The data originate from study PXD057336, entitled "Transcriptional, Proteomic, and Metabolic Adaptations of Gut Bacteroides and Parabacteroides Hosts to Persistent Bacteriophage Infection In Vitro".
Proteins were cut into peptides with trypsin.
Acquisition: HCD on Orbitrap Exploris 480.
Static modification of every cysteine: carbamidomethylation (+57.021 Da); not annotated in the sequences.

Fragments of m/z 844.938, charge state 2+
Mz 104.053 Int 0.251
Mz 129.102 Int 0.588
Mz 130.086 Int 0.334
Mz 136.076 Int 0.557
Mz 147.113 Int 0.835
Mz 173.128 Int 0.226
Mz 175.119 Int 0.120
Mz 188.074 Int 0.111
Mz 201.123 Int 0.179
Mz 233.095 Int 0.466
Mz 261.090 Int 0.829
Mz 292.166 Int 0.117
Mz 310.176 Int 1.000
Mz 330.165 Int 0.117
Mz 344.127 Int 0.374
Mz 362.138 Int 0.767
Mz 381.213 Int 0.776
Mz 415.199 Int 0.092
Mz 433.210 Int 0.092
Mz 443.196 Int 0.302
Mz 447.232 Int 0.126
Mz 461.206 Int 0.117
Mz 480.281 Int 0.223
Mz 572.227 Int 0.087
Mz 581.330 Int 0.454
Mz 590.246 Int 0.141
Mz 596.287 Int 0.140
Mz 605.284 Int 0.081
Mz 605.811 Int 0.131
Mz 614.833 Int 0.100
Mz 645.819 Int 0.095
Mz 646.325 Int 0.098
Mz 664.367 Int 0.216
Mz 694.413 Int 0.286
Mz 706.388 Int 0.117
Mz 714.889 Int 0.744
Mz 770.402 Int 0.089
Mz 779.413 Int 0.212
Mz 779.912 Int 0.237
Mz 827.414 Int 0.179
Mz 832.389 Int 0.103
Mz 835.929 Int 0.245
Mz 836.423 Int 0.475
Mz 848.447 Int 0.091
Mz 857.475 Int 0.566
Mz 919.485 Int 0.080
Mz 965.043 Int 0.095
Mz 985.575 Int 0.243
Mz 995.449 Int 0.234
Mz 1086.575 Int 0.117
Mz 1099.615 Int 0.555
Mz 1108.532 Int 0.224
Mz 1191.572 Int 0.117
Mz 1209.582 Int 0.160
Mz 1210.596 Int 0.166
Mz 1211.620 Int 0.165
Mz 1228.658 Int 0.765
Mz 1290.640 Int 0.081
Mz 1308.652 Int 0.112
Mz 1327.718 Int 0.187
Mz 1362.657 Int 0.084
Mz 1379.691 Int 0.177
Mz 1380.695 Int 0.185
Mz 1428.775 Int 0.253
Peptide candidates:
* METVENKYITVAYK - 90%
Mods: none; Formula: C76H121N17O24S; Cleavages seen: 13 of 13; Observed mass: 1687.861 Da; Order not fixed by the main ion series: none
Peak labels: y1 = 147.113, y2 = 310.176, y3 = 381.213, y4 = 480.281, y5 = 581.330, y6 = 694.413, y7 = 857.475, y8 = 985.575, y9 = 1099.615, y10 = 1228.658, y10²⁺ = 614.833, y11 = 1327.718, y11²⁺ = 664.367, y12 = 1428.775, y12²⁺ = 714.889, y13²⁺ = 779.413, b2 = 261.090, b3 = 362.138, b4 = 461.206, b5 = 590.246, b7 = 832.389, b8 = 995.449, b9 = 1108.532, b10 = 1209.582, b11 = 1308.652, b12 = 1379.691, y1-H2O = 129.102, y1-NH3 = 130.086, y2-H2O = 292.166, y10-NH3 = 1211.620, y13-H2O²⁺ = 770.402, b3-H2O = 344.127, b4-H2O = 443.196, b10-H2O = 1191.572, b10-H2O²⁺ = 596.287, b11-H2O = 1290.640, b11-H2O²⁺ = 645.819, b12-NH3 = 1362.657, a2 = 233.095, a4 = 433.210, precursor-H2O²⁺ = 835.929, precursor-NH3²⁺ = 836.423, int. TV-CO = 173.128, int. TV = 201.123, int. ETV = 330.165, imm. M = 104.053, imm. Y = 136.076, b11-H2O²⁺+i = 646.325, y13²⁺+i = 779.912, b12+i = 1380.695